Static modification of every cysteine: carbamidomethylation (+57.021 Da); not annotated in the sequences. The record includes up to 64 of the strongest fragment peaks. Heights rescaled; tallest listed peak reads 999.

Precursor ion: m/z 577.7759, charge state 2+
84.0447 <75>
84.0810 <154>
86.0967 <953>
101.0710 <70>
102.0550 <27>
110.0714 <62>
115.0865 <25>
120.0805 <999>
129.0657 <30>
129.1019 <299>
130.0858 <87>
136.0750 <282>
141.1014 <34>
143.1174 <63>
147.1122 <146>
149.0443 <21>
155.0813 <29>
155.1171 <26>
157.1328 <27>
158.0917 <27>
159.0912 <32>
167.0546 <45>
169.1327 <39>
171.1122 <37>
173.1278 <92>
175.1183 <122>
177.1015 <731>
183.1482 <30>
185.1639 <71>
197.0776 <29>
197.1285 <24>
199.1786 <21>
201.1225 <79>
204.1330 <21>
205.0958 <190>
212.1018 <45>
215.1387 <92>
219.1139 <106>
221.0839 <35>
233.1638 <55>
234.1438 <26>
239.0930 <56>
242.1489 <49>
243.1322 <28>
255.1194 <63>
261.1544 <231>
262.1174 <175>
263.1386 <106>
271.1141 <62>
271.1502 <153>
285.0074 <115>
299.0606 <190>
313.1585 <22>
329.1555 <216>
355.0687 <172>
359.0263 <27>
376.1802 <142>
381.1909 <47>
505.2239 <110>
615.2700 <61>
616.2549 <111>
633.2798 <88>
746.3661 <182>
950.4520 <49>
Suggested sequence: GFGFIQEDGGK - 99%
Modifications: none; Chemical formula: C52H75N13O17; Calculated monoisotopic mass: 1153.5404 Da; Bond coverage: 9 of 10; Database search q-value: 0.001; Order not fixed by the main ion series: G1-F2
Fragment matches:
  84.0447 immonium E-H2O
  84.0810 immonium K-NH3
  86.0967 immonium L/I
  101.0710 immonium Q
  102.0550 immonium E
  120.0805 immonium F
  129.1019 y1-H2O
  130.0858 y1-NH3
  147.1122 y1
  177.1015 a2
  204.1330 y2
  205.0958 b2
  242.1489 internal IQ
  261.1544 y3
  262.1174 b3
  376.1802 y4
  505.2239 y5
  615.2700 y6-H2O
  616.2549 y6-NH3
  633.2798 y6
  746.3661 y7
  950.4520 y9

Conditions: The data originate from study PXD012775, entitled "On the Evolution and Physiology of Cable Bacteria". The sample material stems from Candidatus Electronema. Experimental condition: material: freshwater sediment enrichment lysate. Proteolysis was carried out with trypsin. The experiment used Q Exactive as its mass spectrometer. Fragments with a clear isotope pattern were recalculated as singly charged ions.